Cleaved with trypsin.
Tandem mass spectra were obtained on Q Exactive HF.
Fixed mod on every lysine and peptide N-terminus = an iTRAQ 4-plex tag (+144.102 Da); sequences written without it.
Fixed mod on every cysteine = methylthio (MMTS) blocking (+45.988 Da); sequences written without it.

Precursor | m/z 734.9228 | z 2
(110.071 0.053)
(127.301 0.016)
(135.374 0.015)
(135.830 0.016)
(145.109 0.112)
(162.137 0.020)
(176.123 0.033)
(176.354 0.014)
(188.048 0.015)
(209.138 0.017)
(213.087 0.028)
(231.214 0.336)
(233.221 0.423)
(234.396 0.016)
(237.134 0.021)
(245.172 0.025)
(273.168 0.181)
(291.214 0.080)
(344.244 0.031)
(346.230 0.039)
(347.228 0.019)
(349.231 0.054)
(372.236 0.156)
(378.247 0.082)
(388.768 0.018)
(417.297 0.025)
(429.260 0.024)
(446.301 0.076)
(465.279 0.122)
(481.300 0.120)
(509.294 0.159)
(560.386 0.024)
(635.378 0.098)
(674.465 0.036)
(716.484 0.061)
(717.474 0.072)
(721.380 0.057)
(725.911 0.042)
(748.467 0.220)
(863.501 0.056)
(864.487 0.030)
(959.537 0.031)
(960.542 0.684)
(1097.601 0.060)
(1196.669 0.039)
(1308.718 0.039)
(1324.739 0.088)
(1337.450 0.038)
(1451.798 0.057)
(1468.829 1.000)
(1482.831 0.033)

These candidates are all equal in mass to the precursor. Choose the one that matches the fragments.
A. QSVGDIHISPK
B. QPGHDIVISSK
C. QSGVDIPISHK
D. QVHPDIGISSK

Option D: QVHPDIGISSK. Looking at matched b and y ions, we get 3 for A, 5 for B, 3 for C and 13 for D.

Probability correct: 0.99
Labelled peaks:
1468.829 precursor
960.542 y8
748.467 y6
273.168 b1
509.294 b3
372.236 b2
465.279 y3
481.300 a3
145.109 whole tag
635.378 y5
378.247 y2
291.214 y1
1097.601 y9
721.380 b5
863.501 y7
110.071 imm H
725.911 precursor-18^2
1196.669 y10
344.244 a2
213.087 internal PD
245.172 a1
237.134 internal VH
209.138 internal VH-28